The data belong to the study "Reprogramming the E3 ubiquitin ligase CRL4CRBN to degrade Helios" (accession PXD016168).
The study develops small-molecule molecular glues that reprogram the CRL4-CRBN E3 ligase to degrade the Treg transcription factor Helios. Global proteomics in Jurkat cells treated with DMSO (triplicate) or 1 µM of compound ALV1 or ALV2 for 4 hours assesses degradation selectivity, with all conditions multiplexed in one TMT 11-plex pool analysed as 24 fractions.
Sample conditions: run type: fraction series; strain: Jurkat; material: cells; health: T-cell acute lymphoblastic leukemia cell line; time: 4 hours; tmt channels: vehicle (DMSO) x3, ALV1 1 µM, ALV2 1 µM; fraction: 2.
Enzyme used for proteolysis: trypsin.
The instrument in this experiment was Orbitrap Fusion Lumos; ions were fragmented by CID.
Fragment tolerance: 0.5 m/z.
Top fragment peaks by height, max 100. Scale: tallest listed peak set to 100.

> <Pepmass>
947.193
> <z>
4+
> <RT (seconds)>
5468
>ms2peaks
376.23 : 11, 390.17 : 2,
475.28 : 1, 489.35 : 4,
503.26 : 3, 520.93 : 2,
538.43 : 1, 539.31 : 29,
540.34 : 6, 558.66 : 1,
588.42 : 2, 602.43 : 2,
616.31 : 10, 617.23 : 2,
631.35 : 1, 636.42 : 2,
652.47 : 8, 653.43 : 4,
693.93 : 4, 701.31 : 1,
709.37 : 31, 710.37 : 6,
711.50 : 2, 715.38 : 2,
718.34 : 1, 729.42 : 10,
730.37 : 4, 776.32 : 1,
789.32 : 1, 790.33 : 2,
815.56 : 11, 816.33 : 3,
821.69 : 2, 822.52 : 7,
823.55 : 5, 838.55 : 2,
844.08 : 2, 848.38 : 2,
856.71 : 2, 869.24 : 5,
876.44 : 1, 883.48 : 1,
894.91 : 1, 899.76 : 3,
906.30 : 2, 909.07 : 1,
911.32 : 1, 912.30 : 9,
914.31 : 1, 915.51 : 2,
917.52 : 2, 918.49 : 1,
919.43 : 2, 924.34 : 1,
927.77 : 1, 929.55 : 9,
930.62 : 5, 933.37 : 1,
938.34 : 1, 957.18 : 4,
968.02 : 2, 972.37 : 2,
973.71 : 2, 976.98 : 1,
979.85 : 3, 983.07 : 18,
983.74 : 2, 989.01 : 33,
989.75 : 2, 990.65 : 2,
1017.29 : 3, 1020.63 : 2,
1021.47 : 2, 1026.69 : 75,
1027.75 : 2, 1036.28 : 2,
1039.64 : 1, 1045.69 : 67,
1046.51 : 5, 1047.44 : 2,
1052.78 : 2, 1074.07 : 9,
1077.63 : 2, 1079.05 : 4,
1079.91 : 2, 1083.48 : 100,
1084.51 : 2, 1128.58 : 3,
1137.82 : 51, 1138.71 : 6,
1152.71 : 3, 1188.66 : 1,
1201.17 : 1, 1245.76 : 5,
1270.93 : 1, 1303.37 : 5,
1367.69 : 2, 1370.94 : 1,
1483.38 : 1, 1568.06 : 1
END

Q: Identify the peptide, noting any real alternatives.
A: (+229.16)-SSTHGEAAAETDSRPADEDM(+15.99)WDETELGLYK(+229.16)
Match probability: 99%
Also possible: nothing close

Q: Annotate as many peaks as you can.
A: 376.23 (y1); 539.31 (y2); 540.34 (y2 13C); 636.42 (b11²⁺); 652.47 (y3); 653.43 (y3 13C); 693.93 (b12²⁺); 709.37 (y4); 710.37 (y4 13C); 815.56 (b14²⁺ or y11²⁺); 822.52 (y5); 823.55 (y5 13C); 912.30 (b23³⁺); 983.07 (b25-H2O³⁺ or b25-NH3³⁺); 989.01 (b25³⁺); 1026.69 (b26³⁺); 1045.69 (b27³⁺); 1083.48 (b28³⁺); 1137.82 (b29³⁺); 1245.76 (b21²⁺); 1367.69 (b23²⁺)

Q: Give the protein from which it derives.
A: E3 ubiquitin-protein ligase UHRF1 (UHRF1, Q96T88), residues 107 to 136.

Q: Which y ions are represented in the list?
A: y1, y2, y3, y4 and y5.

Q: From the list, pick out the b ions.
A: b11, b12, b21, b23, b25, b26, b27, b28 and b29.

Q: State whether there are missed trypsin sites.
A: Count: 0.